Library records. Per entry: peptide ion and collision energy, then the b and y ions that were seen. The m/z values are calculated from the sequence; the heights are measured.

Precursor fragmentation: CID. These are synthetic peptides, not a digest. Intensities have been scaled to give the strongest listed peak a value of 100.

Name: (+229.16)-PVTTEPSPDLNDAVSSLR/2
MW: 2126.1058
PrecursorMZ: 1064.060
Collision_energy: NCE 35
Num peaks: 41
327.223 2 b1+
375.235 2 y3+
426.291 9 b2+
462.267 2 y4+
487.767 5 y9++
527.339 13 b3+
545.280 6 y10++
561.336 5 y5+
593.807 2 y11++
628.387 16 b4+
632.373 35 y6+
637.323 4 y12++
685.849 13 y13++
747.400 11 y7+
750.370 2 y14++
757.429 67 b5+
800.894 22 y15++
851.418 12 y16++
854.482 7 b6+
861.442 20 y8+
900.952 13 y17++
941.514 21 b7+
974.527 84 y9+
1038.567 18 b8+
1089.553 6 y10+
1153.594 40 b9+
1186.606 18 y11+
1266.678 6 b10+
1273.638 8 y12+
1370.691 100 y13+
1380.721 8 b11+
1495.748 25 b12+
1499.734 11 y14+
1566.785 8 b13+
1600.781 9 y15+
1665.853 7 b14+
1701.829 18 y16+
1752.885 4 b15+
1800.897 2 y17+
1839.917 2 b16+
1953.001 6 b17+

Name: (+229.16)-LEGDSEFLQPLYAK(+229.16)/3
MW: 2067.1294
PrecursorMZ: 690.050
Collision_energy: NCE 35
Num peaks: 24
343.254 2 b1+
376.276 51 y1+
410.760 81 y5++
447.313 62 y2+
472.297 2 b2+
474.789 13 y6++
529.318 2 b3+
531.331 6 y7++
604.866 5 y8++
610.376 54 y3+
644.345 7 b4+
669.387 16 y9++
712.903 1 y10++
723.460 15 y4+
731.377 7 b5+
770.416 2 y11++
798.927 3 y12++
820.513 100 y5+
860.420 22 b6+
863.448 2 y13++
948.572 9 y6+
1007.488 45 b7+
1120.572 11 b8+
1248.631 56 b9+

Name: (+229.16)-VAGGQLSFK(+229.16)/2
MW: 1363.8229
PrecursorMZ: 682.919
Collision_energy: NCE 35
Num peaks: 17
329.239 52 b1+
376.276 45 y1+
400.276 35 b2+
457.297 15 b3+
514.319 19 b4+
518.803 1 y8++
523.344 28 y2+
610.376 62 y3+
642.377 38 b5+
723.460 28 y4+
755.461 31 b6+
842.493 20 b7+
851.519 75 y5+
908.540 18 y6+
965.562 53 y7+
989.562 12 b8+
1036.599 100 y8+

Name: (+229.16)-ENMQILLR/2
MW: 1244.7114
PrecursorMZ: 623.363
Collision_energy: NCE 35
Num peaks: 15
175.119 3 y1+
288.203 7 y2+
359.213 30 b1+
401.287 14 y3+
444.260 2 y7++
473.256 30 b2+
514.371 8 y4+
604.296 35 b3+
642.430 30 y5+
732.355 88 b4+
773.470 17 y6+
845.439 100 b5+
887.513 52 y7+
958.523 95 b6+
1071.607 76 b7+

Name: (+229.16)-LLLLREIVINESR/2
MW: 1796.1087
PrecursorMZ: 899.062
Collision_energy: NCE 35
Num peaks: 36
262.151 29 y2+
343.254 31 b1+
359.198 3 y6++
391.194 4 y3+
415.740 3 y7++
456.338 41 b2+
484.329 5 b6++
505.237 9 y4+
540.871 14 b7++
558.312 3 y9++
569.422 47 b3+
590.405 18 b8++
614.854 4 y10++
618.321 17 y5+
646.947 21 b9++
671.396 10 y11++
682.506 28 b4+
703.968 37 b10++
717.389 15 y6+
727.938 12 y12++
768.490 29 b11++
812.006 47 b12++
830.473 49 y7+
838.608 24 b5+
959.516 40 y8+
967.650 23 b6+
1080.734 17 b7+
1115.617 6 y9+
1179.803 28 b8+
1228.701 4 y10+
1292.887 24 b9+
1341.785 5 y11+
1406.930 17 b10+
1454.869 4 y12+
1535.972 100 b11+
1623.004 31 b12+

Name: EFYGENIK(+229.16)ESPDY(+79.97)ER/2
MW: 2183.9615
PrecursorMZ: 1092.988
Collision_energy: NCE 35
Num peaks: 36
488.176 5 y7++
497.203 2 b4+
547.191 54 y3+
605.819 3 b8++
626.246 4 b5+
662.218 8 y4+
666.805 18 y8++
670.340 4 b9++
713.856 3 b10++
723.347 17 y9++
740.289 8 b6+
759.271 43 y5+
762.383 10 b11++
780.369 39 y10++
819.896 9 b12++
844.890 8 y11++
846.303 100 y6+
853.373 8 b7+
873.401 43 y12++
941.411 8 b13++
954.933 22 y13++
975.346 16 y7+
1005.932 37 b14++
1028.467 44 y14++
1210.631 23 b8+
1332.603 14 y8+
1339.673 35 b9+
1426.705 15 b10+
1445.688 6 y9+
1523.758 7 b11+
1559.730 7 y10+
1638.785 20 b12+
1688.773 2 y11+
1745.794 1 y12+
1881.815 1 b13+
1908.858 1 y13+

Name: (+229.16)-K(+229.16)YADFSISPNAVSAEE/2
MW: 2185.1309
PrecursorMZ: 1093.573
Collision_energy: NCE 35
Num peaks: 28
534.241 2 y5+
587.428 6 b1+
605.278 2 y6+
685.890 24 b8++
719.321 2 y7+
734.416 2 b9++
750.491 4 b2+
791.438 35 b10++
816.373 23 y8+
821.529 7 b3+
826.956 94 b11++
876.490 100 b12++
903.405 18 y9+
920.006 21 b13++
936.555 49 b4+
955.525 10 b14++
1016.490 7 y10+
1020.046 100 b15++
1083.624 6 b5+
1103.521 2 y11+
1170.656 12 b6+
1250.590 6 y12+
1283.740 45 b7+
1370.772 41 b8+
1581.868 3 b10+
1599.717 1 y15+
1652.905 4 b11+
1751.973 3 b12+

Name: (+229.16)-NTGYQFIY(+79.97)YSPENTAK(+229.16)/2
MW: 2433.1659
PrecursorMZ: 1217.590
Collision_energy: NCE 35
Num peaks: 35
344.213 1 b1+
376.276 24 y1+
445.261 10 b2+
447.313 17 y2+
502.282 10 b3+
548.361 10 y3+
569.801 3 y8++
662.403 34 y4+
665.346 20 b4+
691.316 3 y9++
747.858 5 y10++
791.446 6 y5+
793.404 59 b5+
821.392 5 y11++
888.499 100 y6+
940.473 70 b6+
966.953 8 y13++
975.531 73 y7+
995.464 5 y14++
1045.987 11 y15++
1053.557 82 b7+
1138.594 66 y8+
1296.586 32 b8+
1381.624 60 y9+
1459.650 42 b9+
1494.708 25 y10+
1546.682 10 b10+
1641.776 37 y11+
1643.734 6 b11+
1769.835 2 y12+
1772.777 14 b12+
1886.820 10 b13+
1932.898 6 y13+
1987.868 4 b14+
1989.920 9 y14+